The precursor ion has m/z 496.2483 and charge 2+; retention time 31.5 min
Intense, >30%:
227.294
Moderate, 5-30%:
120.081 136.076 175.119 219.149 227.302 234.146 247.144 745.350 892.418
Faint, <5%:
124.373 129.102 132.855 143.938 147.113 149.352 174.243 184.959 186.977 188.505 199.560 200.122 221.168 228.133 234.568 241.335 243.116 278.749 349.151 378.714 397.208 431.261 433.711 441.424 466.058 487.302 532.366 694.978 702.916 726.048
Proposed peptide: VFSNFYSK, very high, 99%
Formula: C48H66N10O13
Calculated mass: 990.4811 Da
Matched intensity: 37%
Cleavages seen: 5 of 7
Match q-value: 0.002
From protein: Vasoactive intestinal polypeptide receptor 2 (VIPR2, P41587)
Residues: 78-85
Measured neutral mass: 990.482 Da
Residues whose order the peaks leave open: S3-F5
Annotation: 120.081: immonium F | 745.350: y6 | 219.149: a2 | 892.418: y7 | 136.076: immonium Y | 247.144: b2 | 234.146: y2 | 129.102: y1-H2O | 397.208: y3 | 349.151: int FSN | 147.113: y1

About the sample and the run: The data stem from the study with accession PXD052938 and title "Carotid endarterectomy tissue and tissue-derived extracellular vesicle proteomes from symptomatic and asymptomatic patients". Source organism: Homo sapiens. The peptides come from proteins digested with trypsin. Measured on Orbitrap Exploris 480 (HCD).